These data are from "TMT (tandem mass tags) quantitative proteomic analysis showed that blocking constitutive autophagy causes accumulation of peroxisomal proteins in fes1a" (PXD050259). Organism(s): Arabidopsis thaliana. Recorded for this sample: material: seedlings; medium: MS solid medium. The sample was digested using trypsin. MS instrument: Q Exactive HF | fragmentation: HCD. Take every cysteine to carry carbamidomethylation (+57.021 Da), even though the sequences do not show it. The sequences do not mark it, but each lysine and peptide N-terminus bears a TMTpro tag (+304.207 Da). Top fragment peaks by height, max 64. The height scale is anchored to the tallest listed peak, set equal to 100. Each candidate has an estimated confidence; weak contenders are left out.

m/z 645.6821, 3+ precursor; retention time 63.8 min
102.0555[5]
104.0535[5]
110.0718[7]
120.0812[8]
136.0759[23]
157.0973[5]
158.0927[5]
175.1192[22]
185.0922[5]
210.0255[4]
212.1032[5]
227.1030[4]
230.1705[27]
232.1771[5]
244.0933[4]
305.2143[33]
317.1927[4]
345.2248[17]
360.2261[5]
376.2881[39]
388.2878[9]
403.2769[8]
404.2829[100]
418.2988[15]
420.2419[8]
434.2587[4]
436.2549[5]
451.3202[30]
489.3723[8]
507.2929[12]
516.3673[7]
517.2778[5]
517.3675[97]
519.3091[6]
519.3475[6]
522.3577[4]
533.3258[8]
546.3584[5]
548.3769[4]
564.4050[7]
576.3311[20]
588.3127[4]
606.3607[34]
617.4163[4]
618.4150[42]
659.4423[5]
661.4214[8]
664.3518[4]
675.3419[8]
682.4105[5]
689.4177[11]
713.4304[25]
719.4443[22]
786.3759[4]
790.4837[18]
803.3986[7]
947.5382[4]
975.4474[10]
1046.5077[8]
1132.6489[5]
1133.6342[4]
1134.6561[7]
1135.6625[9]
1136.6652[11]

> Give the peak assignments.
606.3607	b3
305.2143	intact tag
719.4443	b4
175.1192	y1
790.4837	b5
507.2929	b2
975.4474	y10
675.3419	y7
803.3986	y8
102.0555	Imm-E
1132.6489	b9
158.0927	y1-NH3
104.0535	Imm-M
436.2549	b1
517.2778	y5
588.3127	y6
317.1927	y3
786.3759	y8-NH3

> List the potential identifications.
MAVLAVAGDQSAAEAAR
How sure: high, 99%

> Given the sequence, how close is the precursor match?
m/z (calc) = 645.6811; error = +1.5 ppm.

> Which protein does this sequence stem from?
Lysine-specific demethylase JMJ30 (JMJ30, Q8RWR1), residues 44 to 60 (shared; other genes: 5).

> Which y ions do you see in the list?
y1, y3, y5, y6, y7, y8 and y10.